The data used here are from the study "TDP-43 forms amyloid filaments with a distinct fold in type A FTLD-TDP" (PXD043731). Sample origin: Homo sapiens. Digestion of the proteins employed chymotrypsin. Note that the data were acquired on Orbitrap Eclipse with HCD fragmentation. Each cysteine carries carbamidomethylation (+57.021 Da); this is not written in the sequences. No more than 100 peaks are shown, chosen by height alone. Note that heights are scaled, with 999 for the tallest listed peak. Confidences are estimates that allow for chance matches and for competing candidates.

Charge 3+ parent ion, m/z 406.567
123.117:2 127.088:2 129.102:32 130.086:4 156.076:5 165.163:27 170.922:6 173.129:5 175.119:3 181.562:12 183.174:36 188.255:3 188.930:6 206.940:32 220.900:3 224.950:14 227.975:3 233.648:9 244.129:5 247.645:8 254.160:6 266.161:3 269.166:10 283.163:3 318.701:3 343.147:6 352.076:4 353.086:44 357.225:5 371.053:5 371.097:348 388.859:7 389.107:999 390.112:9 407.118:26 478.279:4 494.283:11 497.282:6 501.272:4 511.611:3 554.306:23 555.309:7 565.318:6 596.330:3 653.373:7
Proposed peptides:
1. SLRHAVGPRPQ | 0.60
2. none of these | 0.40
Measured neutral mass: 1216.679 Da
Fragment assignments:
554.306: y5
494.283: b4
247.645: b4(2+)
653.373: y6
555.309: y5 M+1
497.282: y4
565.318: b5
244.129: y2
173.129: a2
357.225: b3
283.163: b5(2+)